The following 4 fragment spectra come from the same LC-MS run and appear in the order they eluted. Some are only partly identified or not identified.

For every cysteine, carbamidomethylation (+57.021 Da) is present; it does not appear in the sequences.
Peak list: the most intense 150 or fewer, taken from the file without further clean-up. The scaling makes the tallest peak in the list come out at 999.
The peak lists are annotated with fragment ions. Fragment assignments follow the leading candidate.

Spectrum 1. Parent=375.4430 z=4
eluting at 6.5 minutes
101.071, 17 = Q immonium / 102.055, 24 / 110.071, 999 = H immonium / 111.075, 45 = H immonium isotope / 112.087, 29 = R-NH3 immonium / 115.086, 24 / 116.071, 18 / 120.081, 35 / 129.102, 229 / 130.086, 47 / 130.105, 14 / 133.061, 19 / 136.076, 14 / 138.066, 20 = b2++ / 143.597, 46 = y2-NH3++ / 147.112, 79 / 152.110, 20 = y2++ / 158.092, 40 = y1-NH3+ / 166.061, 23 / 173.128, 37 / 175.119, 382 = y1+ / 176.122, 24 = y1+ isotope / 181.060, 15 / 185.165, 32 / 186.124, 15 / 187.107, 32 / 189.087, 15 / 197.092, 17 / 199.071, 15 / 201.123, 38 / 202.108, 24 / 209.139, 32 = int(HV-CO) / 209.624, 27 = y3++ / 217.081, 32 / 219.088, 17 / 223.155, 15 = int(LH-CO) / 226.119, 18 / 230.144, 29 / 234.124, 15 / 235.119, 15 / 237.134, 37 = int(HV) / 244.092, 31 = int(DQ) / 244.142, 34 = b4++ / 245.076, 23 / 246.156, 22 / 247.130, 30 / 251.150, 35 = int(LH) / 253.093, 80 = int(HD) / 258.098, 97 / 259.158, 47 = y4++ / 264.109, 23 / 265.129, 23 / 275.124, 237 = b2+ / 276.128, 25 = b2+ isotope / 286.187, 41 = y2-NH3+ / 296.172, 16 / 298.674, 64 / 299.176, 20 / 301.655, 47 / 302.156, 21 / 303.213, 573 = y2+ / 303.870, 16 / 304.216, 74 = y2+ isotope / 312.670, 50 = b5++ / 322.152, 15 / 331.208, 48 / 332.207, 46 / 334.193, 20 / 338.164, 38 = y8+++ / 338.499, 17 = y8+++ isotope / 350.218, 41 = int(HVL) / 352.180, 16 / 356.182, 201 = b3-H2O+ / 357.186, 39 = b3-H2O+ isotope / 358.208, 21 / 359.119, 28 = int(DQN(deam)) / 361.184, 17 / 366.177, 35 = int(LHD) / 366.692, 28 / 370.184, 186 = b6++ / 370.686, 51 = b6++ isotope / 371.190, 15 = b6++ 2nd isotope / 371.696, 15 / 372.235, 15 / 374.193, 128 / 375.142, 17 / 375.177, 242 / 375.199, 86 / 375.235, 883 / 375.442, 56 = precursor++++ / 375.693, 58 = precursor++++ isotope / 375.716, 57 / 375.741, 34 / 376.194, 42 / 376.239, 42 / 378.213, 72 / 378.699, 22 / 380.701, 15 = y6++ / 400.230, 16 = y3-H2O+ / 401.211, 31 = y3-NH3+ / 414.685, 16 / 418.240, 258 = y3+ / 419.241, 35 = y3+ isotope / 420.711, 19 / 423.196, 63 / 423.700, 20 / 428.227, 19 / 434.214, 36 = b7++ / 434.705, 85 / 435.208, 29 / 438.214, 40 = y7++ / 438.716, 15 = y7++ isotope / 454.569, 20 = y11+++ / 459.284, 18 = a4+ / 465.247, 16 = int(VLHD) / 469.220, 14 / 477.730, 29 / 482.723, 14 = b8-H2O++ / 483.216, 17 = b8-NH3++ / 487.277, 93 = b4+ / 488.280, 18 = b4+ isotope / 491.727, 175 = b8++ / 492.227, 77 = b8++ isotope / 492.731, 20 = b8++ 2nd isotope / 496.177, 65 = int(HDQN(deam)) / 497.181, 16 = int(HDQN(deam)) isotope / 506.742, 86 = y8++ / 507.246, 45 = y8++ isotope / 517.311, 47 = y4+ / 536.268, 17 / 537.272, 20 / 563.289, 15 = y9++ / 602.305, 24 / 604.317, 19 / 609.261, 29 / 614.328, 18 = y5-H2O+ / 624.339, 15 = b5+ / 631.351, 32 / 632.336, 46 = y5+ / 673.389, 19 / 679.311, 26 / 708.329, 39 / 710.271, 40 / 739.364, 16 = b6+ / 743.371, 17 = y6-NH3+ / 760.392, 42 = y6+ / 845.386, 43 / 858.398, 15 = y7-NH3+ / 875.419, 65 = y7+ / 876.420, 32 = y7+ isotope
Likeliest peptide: HHVLHDQN(deam)VDKR (moderate); alternatively HHVLHDQ(deam)NVDKR (very weak)
Too few site-determining ions to place the modification firmly.
Protein match: 2-oxoglutarate dehydrogenase complex component E1 (OGDH, Q02218)
Organism: Homo sapiens

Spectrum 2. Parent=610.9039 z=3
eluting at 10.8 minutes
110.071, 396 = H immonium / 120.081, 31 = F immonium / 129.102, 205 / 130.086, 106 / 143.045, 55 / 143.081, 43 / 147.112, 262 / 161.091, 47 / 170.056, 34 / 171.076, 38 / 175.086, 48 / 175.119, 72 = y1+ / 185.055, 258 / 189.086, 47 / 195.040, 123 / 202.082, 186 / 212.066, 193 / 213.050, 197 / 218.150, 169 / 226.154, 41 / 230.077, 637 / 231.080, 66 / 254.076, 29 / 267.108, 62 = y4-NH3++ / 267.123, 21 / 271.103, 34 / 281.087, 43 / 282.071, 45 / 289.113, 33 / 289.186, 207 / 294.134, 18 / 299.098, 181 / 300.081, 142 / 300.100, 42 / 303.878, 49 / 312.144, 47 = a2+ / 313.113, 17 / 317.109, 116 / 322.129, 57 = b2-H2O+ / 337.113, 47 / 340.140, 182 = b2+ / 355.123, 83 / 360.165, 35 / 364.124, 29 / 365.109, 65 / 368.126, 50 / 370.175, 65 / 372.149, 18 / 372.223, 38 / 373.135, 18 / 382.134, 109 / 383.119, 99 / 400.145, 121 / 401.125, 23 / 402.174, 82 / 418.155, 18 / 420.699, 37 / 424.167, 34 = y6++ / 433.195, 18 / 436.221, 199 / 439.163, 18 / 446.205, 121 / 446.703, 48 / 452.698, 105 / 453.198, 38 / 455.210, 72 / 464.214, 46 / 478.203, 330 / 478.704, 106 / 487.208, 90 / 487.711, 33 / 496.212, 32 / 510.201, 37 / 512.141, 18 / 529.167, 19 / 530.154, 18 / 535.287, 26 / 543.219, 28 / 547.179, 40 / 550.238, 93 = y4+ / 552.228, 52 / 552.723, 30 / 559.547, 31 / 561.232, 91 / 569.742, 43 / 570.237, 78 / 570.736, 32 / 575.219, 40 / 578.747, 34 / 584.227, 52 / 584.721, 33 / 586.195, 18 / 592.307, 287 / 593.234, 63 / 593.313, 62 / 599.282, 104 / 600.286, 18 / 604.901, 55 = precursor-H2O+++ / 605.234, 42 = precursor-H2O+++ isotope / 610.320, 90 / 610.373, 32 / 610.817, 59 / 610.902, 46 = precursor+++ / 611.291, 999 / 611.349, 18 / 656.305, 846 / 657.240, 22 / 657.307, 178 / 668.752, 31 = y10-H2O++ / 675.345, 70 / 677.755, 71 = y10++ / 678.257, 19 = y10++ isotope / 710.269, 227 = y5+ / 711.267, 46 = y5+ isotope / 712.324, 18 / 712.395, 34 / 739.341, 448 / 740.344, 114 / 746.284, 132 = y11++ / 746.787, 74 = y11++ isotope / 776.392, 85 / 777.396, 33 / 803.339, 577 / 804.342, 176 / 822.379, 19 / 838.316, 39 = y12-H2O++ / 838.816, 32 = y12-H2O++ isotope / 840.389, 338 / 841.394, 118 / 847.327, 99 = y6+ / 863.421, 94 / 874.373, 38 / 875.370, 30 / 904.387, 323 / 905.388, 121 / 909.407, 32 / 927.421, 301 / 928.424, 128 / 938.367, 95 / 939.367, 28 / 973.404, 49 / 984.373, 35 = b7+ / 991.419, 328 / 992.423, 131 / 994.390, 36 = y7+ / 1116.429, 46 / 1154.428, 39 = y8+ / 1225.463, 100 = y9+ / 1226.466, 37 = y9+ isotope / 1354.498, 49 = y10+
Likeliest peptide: HW(ox)HEACFHCSQCR (moderate)

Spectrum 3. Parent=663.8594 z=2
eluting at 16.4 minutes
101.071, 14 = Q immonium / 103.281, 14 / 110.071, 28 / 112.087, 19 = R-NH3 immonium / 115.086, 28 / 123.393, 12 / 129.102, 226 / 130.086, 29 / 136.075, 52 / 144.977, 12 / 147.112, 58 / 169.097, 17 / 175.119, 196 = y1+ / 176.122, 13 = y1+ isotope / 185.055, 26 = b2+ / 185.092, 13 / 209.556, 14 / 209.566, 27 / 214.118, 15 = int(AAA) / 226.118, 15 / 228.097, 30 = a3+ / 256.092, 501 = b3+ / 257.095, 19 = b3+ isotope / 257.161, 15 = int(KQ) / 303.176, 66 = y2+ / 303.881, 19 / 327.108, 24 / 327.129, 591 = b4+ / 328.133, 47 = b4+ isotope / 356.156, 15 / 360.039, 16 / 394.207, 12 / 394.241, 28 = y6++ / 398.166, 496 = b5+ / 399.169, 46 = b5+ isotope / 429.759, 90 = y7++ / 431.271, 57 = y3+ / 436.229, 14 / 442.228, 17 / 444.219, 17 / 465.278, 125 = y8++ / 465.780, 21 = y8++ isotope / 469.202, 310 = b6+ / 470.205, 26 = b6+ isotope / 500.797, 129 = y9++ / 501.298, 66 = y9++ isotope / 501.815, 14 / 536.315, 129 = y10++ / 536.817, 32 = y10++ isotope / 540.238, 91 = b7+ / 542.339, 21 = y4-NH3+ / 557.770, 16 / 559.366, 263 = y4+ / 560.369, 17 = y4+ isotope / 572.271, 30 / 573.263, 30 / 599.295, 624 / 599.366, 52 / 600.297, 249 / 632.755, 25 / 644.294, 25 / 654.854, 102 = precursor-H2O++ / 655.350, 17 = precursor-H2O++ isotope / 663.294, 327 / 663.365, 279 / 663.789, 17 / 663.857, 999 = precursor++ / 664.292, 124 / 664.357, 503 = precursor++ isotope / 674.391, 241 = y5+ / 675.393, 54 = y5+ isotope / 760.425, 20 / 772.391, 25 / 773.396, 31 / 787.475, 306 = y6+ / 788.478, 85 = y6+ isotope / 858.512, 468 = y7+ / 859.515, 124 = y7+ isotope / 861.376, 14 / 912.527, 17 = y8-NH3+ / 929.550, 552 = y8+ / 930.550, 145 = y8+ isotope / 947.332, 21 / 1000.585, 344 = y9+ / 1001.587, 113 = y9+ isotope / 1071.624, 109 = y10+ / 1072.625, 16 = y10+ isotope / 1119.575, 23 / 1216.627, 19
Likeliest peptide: SN(-nh3)AAAAALDKKQR (moderate)

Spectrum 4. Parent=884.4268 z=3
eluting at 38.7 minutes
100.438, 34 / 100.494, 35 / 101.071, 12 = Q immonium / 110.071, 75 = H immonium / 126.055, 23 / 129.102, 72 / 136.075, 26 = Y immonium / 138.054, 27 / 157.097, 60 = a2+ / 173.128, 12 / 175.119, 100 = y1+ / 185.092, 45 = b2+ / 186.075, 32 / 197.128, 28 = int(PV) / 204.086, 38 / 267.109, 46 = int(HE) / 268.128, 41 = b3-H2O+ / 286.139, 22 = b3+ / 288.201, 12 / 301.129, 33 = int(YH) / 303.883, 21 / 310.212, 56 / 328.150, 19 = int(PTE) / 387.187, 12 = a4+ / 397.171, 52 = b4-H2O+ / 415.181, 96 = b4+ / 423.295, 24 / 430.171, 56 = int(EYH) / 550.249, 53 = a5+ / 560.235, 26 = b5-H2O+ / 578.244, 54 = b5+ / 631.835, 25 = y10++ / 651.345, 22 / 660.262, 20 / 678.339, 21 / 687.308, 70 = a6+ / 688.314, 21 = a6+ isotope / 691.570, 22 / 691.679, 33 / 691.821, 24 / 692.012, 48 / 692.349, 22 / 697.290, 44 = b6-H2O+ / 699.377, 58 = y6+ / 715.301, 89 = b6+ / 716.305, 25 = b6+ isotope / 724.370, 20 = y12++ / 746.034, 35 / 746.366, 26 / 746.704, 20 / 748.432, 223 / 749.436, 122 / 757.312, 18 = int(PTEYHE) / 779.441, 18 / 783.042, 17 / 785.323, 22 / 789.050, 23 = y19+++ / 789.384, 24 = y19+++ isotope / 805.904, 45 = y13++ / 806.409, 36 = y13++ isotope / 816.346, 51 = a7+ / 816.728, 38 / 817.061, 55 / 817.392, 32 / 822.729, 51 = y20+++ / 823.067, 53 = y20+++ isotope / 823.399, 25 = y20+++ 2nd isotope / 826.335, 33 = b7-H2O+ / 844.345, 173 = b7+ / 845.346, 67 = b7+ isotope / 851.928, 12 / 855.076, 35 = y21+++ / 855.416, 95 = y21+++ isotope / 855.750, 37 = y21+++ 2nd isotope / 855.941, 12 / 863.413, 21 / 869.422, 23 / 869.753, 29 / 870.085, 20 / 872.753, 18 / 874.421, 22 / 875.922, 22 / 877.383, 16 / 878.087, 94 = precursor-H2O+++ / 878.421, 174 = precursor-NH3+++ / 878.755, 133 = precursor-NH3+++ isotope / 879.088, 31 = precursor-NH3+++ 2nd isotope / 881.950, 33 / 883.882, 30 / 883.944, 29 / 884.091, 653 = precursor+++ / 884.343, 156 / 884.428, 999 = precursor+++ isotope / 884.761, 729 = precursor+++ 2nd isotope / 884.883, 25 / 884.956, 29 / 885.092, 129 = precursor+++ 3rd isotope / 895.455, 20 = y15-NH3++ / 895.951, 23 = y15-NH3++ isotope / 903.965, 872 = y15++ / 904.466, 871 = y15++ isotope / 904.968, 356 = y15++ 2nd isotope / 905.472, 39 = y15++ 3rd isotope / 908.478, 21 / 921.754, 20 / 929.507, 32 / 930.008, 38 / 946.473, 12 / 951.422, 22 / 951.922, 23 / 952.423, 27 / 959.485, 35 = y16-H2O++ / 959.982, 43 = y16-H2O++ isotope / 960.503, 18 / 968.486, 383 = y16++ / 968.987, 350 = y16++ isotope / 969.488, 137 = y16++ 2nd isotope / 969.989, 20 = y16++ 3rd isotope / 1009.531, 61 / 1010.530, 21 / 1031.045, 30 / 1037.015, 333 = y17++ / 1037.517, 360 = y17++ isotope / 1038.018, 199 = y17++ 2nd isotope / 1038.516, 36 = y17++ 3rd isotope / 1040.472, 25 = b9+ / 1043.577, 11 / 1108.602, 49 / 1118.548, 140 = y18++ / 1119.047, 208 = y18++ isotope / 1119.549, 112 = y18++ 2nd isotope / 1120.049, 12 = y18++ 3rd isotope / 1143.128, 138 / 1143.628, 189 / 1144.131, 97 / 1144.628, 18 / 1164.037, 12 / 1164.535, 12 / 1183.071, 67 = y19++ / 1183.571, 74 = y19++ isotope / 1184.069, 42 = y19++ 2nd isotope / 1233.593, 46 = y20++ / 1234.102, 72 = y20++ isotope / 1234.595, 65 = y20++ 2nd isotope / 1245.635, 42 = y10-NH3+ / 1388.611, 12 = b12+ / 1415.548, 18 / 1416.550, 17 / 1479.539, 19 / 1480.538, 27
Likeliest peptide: SPTEYHEPVYANPFYRPTTPQR isolated at M+1 (very strong)
Chemical formula: C121H172N32O36
Theoretical neutral mass: 2649.2612 Da
Protein match: Palmdelphin (PALMD, Q9NP74)
Organism: Homo sapiens

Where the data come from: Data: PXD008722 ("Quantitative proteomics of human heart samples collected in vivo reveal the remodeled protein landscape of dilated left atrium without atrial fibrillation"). The biological material was derived from Homo sapiens. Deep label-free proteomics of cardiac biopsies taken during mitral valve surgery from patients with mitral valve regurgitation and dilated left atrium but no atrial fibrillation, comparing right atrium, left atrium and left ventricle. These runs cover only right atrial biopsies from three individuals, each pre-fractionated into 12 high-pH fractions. Sample details: material: right atrium biopsy; clinical group: mitral valve regurgitation; fraction: 12. The protease here was trypsin. Which instrument and fragmentation? Q Exactive and HCD.